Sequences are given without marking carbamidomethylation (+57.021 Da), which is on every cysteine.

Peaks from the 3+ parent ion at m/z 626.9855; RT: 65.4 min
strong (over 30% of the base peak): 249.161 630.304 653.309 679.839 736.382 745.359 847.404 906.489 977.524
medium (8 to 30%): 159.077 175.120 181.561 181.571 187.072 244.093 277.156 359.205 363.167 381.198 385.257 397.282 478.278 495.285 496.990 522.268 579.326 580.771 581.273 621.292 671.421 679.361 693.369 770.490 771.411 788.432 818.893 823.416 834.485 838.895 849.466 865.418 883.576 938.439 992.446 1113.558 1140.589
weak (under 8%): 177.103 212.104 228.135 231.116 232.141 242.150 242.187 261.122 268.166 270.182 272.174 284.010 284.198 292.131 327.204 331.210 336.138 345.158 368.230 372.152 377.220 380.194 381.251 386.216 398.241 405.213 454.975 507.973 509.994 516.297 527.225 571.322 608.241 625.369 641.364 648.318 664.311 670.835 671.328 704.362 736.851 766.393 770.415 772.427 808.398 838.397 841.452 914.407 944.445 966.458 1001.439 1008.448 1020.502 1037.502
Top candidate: LPK(+42.01)FNEK(+42.01)DGLMYPSR, very low, 35%
Observed mass: 1877.935 Da
Explained peaks:
175.120 y1
359.205 y3
381.251 b3
522.268 y4
653.309 y5
670.835 b11-NH3(2+)
766.393 y6
771.411 b6
823.416 y7
938.439 y8
1113.558 b9

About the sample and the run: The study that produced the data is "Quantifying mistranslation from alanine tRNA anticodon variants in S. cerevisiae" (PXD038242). Sample origin: Saccharomyces cerevisiae. Enzymatic digestion was performed using trypsin. Instrument: Orbitrap Eclipse, HCD.